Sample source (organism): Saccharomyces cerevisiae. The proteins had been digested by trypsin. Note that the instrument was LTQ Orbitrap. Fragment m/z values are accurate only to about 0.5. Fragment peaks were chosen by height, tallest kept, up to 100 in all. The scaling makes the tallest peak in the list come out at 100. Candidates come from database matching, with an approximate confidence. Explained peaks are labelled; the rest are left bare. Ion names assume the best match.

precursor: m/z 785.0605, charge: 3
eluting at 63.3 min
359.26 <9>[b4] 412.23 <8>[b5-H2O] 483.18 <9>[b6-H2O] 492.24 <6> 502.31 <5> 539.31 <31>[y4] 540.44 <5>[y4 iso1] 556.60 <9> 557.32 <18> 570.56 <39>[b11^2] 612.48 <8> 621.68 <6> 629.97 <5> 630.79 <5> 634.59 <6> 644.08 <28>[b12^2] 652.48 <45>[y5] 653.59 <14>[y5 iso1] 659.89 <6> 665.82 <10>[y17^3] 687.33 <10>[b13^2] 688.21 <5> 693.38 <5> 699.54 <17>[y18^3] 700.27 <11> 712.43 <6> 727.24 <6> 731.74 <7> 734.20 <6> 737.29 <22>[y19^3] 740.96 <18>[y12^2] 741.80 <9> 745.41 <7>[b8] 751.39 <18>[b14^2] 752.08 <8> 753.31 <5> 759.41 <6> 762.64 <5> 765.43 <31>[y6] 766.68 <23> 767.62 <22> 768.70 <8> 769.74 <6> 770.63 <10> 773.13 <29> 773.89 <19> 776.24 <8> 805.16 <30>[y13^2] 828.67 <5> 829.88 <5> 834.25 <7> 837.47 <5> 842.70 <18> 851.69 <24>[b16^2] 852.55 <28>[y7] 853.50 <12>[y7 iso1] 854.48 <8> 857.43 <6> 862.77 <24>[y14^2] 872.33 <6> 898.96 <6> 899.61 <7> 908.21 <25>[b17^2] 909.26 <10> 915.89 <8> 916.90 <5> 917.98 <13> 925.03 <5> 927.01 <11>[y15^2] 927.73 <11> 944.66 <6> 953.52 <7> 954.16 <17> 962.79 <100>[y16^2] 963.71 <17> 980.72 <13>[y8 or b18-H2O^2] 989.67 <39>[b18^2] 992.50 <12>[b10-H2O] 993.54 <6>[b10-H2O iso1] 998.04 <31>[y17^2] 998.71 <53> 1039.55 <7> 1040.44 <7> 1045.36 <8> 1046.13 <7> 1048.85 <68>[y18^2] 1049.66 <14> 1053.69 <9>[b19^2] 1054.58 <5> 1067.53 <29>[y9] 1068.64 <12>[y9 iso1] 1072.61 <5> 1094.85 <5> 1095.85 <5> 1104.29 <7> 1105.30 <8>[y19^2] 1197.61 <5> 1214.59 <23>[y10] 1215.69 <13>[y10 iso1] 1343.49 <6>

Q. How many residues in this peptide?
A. Length: 21 residues.

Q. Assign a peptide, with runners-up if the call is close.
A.
1) GSITAAEDKHEFSQSIIYQTK - 99%

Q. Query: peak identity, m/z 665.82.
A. Assignment for m/z 665.82: y17^3, i.e. the last 17 residues (AAEDKHEFSQSIIYQTK), charge 3+.

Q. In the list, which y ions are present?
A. y4, y5, y6, y7, y9, y10, y12, y13, y14, y15, y16, y17, y18 and y19.

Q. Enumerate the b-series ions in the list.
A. b4, b8, b11, b12, b13, b14, b16, b17, b18 and b19.

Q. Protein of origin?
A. Pleiotropic ABC efflux transporter of multiple drugs (PDR5, P33302), residues 1169 to 1189.